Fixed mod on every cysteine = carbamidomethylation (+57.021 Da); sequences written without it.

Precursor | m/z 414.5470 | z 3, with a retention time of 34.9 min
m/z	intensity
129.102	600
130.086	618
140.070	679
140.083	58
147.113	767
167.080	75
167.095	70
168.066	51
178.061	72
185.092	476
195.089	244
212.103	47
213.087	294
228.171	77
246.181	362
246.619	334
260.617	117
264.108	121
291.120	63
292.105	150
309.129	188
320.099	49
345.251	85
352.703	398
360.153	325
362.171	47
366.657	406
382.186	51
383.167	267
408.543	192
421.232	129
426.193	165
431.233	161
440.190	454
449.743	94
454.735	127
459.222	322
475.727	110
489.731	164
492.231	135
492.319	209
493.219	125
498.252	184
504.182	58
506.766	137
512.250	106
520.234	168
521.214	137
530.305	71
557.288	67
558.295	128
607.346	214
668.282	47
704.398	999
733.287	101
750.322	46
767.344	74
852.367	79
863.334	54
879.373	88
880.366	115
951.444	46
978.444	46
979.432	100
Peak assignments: 129.102 is y1-H2O, 130.086 is y1-NH3, 147.113 is y1, 167.095 is GH-CO internal, 195.089 is GH internal, 212.103 is b2-H2O, 213.087 is b2-NH3, 228.171 is y2-H2O, 246.181 is y2, 260.617 is b5-H2O 2+, 309.129 is NGH internal, 345.251 is y3, 352.703 is y6 2+, 360.153 is PDF internal, 362.171 is DFV internal, 366.657 is b7-H2O 2+, 383.167 is b4-H2O, 408.543 is precursor-H2O 3+, 421.232 is y7 2+, 440.190 is b8-H2O 2+, 449.743 is y8 2+, 459.222 is PDFV internal, 489.731 is b9-H2O 2+, 492.319 is y4, 498.252 is y9-NH3 2+, 506.766 is y9 2+, 520.234 is b5-H2O, 521.214 is b5-NH3, 557.288 is y10 2+, 558.295 is PDFVV internal, 607.346 is y5, 704.398 is y6, 733.287 is b7-NH3, 750.322 is b7, 879.373 is b8-H2O, 880.366 is b8-NH3, 978.444 is b9-H2O, 979.432 is b9-NH3
Best candidate: QTNGHPDFVVK - 99%
Modifications: none | Matched intensity: 72% | Bond coverage: 10 of 10 | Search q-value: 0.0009 | From protein: ribonuclease H (RvY_17603-1, A0A1D1W6H0)

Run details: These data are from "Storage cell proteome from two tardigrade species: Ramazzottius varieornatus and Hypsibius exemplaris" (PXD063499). Species in the dataset: Ramazzottius varieornatus and Hypsibius exemplaris. Sample details: material: storage cells; treatment: starved 48 h. Protease used: trypsin. Fragment spectra were generated by HCD and measured on Orbitrap Exploris 480.